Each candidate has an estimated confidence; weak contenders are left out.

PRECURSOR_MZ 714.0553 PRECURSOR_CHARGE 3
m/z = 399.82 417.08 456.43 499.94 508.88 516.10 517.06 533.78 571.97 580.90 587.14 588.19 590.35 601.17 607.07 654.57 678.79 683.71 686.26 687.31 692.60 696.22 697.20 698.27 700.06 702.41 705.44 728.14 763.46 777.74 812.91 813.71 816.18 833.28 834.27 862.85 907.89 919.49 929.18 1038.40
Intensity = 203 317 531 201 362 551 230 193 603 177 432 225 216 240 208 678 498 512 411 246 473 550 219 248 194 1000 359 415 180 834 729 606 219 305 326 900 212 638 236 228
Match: [+229.1629]-ASPETTLSSGFFVAVIER
Probability correct: 90%
Not ruled out: none found
Precursor error: +1.2 ppm; Backbone bonds with an ion: 7 of 17; Protein's organism: Homo sapiens; Order not shown by the fragments: A1-T6, L7-G10, I16-R18
Ions assigned:
862.85,b15++
777.74,b13++
812.91,b14++
654.57,b11++
516.10,y4
587.14,y5
728.14,b12++
686.26,y6
417.08,y3
833.28,y7
517.06,y4 isotope
816.18,b6
580.90,b10++

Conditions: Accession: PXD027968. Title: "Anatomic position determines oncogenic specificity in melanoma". Sample organism: Homo sapiens. Recorded for this sample: strain: WM3918; material: melanoma cells; genotype: CRKL overexpression; extract: anti-V5 immunoprecipitation; multiplexed groups: V5-tagged CRKL bait (6 replicates) and untagged CRKL control (5 replicates). Protease used: trypsin. Data were collected with CID fragmentation on Orbitrap Fusion Lumos. The fragment scans are low resolution (about ±0.5 m/z).